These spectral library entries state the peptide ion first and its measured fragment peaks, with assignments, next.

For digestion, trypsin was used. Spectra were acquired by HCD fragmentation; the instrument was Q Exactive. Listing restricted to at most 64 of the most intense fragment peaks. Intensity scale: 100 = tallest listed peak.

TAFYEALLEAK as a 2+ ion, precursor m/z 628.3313
101.071,"13"
102.055,"6" = imm(E)
110.071,"42"
112.087,"4"
120.080,"100" = imm(F)
129.065,"8"
129.102,"13" = y1-H2O
130.065,"4"
130.086,"5" = y1-NH3
136.075,"20" = imm(Y)
143.117,"5"
145.096,"55" = a2
147.112,"10" = y1
159.091,"5"
171.112,"4"
173.091,"47" = b2
173.127,"4"
175.118,"17"
183.148,"4"
187.107,"6"
191.117,"4"
197.128,"6"
199.179,"9" = int(LL-CO)
200.138,"4" = y2-H2O
201.123,"11" = y2-NH3
215.138,"11" = int(LE-CO)
218.149,"12" = y2
227.175,"3" = int(LL)
228.133,"4"
243.133,"7" = int(LE)
257.138,"9"
258.106,"4"
261.155,"4"
275.138,"9"
283.143,"26" = int(FY-CO)
293.111,"4" = int(YE)
311.138,"9" = int(FY)
314.170,"4" = int(EAL)
320.159,"16" = b3
329.180,"6" = y3-H2O
347.191,"9" = y3
372.190,"5"
432.773,"4"
433.272,"5"
460.275,"11" = y4
477.233,"4" = int(YEAL)
513.642,"9"
513.974,"9"
573.359,"8" = y5
644.394,"21" = y6
658.365,"4"
691.905,"5"
773.436,"38" = y7
796.959,"5"
800.378,"4"
818.956,"8"
839.504,"4"
850.461,"4"
853.499,"5"
901.426,"7"
936.498,"41" = y8
997.526,"4"
1014.505,"4"
1083.565,"29" = y9
ID confidence: 99%

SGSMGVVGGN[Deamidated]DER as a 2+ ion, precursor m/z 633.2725
96.772,"12"
101.071,"6"
104.053,"10" = imm(M)
110.071,"10"
120.080,"7"
129.102,"18"
136.075,"6"
143.117,"6"
147.075,"5"
147.112,"9"
171.112,"6"
175.118,"30" = y1
187.071,"8"
201.122,"6"
210.024,"8"
211.008,"15"
214.081,"8" = b3-H2O
232.092,"24" = b3
244.128,"16"
246.154,"5"
256.127,"6"
261.155,"22"
269.122,"5"
274.138,"5"
287.133,"7" = y2-NH3
288.201,"47"
304.160,"39" = y2
317.192,"25"
341.182,"5"
345.122,"6" = b4-H2O
355.194,"6"
360.222,"7"
402.142,"14" = b5-H2O
406.201,"12"
419.184,"17" = y3
420.145,"8" = b5
432.215,"6"
442.176,"6"
461.270,"9"
473.213,"5"
491.226,"9" = a6
501.207,"15" = b6-H2O
519.215,"17" = b6
534.214,"5" = y4
572.305,"7"
580.339,"16"
580.832,"6"
591.232,"14" = y5
600.273,"5" = b7-H2O
614.314,"6"
615.334,"13"
616.270,"6"
616.320,"7"
618.260,"71"
618.761,"100"
623.763,"6"
648.254,"73" = y6
747.321,"90" = y7
829.498,"5"
846.383,"13" = y8
903.407,"41" = y9
947.311,"6"
948.317,"16"
976.344,"9"
ID confidence: 99%

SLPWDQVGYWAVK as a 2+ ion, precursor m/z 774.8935
120.080,"65"
129.102,"18" = y1-H2O
130.064,"8"
130.085,"8" = y1-NH3
133.060,"14"
136.075,"29" = imm(Y)
143.117,"26"
147.112,"21" = y1
158.092,"8"
159.091,"18" = imm(W)
169.096,"8"
173.092,"8"
173.128,"41" = a2
175.118,"42"
183.149,"10"
186.087,"7"
187.070,"8"
200.101,"8"
200.138,"11"
201.122,"27" = b2
211.143,"8"
215.138,"10"
226.117,"12"
228.133,"20"
229.117,"7"
244.091,"9"
256.144,"21"
272.169,"7"
284.139,"27"
286.137,"8"
317.217,"9" = y3
357.175,"17"
375.202,"9"
399.163,"19" = int(PWD)
470.261,"11"
527.222,"11" = int(PWDQ)
553.270,"16"
588.354,"12"
626.294,"14" = int(PWDQV)
638.310,"11"
666.354,"14" = y5
674.833,"100" = y11++
698.373,"12"
723.379,"30" = y6
741.404,"25"
757.392,"11"
758.341,"9"
767.402,"29"
781.380,"12"
822.456,"9"
850.408,"9"
854.482,"8"
866.471,"9"
880.451,"13"
950.504,"13" = y8
967.517,"14"
969.518,"13"
979.515,"13"
1064.529,"8"
1065.528,"38" = y9
1078.572,"7"
1082.594,"10"
1251.611,"16" = y10
1348.653,"14" = y11
ID confidence: 99%

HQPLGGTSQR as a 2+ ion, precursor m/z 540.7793
84.045,"1" = imm(Q-NH3)
84.081,"2"
86.097,"3" = imm(L/I)
90.598,"2"
90.604,"6"
90.715,"1"
96.775,"2"
101.071,"2" = imm(Q)
110.071,"26" = imm(H)
129.102,"3"
138.065,"2"
155.092,"27"
175.118,"5" = y1
185.091,"1"
198.086,"3"
213.086,"1"
220.118,"1"
221.103,"2"
238.128,"1" = a2
248.113,"7" = b2-H2O
249.097,"29" = b2-NH3
266.123,"57" = b2
311.170,"1"
359.694,"1" = y7++
393.183,"1"
408.219,"2" = y8++
424.677,"2"
425.178,"5"
454.730,"1"
463.243,"11" = y9-H2O++
470.233,"3"
472.249,"2" = y9++
487.239,"2"
522.269,"1"
523.260,"13"
524.253,"1"
532.267,"2" = precursor-NH3++
548.277,"2" = y5
605.296,"5" = y6
718.379,"3" = y7
797.421,"1" = y8-H2O
798.406,"2" = y8-NH3
815.431,"100" = y8
849.355,"1"
943.489,"4" = y9
ID confidence: 99%